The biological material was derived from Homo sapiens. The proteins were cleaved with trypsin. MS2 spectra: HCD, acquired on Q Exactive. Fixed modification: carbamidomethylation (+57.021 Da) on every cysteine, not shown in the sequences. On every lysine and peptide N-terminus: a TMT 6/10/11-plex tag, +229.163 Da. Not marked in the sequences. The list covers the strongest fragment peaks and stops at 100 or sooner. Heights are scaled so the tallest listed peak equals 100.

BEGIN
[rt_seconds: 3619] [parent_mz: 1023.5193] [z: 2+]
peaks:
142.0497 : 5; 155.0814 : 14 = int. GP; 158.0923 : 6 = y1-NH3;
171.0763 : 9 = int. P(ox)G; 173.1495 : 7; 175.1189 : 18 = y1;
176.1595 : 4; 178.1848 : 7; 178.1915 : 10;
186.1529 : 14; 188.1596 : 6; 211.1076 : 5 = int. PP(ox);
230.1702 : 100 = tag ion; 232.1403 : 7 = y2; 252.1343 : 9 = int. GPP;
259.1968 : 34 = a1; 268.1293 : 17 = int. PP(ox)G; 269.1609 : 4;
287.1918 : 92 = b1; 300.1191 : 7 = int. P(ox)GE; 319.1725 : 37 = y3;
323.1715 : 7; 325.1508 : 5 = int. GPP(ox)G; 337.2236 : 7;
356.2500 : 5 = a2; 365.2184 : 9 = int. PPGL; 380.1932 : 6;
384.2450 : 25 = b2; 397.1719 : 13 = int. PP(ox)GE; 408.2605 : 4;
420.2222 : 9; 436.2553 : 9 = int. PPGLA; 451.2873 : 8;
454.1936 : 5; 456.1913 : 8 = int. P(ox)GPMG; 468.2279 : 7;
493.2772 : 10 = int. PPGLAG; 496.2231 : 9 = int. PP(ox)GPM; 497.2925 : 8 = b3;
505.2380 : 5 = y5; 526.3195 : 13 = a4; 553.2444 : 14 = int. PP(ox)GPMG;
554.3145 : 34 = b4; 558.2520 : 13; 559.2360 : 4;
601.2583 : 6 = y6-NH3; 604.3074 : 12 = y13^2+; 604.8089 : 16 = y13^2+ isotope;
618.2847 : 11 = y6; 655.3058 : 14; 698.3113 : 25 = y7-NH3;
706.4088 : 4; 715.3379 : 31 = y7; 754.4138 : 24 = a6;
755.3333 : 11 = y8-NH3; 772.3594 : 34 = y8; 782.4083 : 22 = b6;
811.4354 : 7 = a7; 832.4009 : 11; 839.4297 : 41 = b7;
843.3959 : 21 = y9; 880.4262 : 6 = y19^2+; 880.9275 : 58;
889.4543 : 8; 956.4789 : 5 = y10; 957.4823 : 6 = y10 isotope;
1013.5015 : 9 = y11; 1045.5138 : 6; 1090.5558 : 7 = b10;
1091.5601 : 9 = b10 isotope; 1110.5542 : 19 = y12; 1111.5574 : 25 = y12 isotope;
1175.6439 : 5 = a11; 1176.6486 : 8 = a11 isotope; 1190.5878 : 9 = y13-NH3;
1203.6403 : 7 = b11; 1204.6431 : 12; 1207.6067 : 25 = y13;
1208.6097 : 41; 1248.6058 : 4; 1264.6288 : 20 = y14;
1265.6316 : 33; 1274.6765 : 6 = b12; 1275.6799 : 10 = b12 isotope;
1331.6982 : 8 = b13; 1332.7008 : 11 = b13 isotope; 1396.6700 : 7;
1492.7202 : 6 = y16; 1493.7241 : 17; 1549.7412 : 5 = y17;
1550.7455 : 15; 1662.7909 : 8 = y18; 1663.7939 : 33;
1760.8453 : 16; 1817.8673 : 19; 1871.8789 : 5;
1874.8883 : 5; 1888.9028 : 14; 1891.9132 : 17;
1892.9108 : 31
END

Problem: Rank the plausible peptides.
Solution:
- GPP(ox)GPMGPPGLAGPP(ox)GESGR: strong, 90%

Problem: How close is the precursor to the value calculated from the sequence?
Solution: m/z (calc) = 1023.5174; error = +1.8 ppm.

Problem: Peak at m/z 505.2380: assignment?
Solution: m/z 505.2380 is assigned as y5, that is, the last 5 residues (GESGR), charge 1+.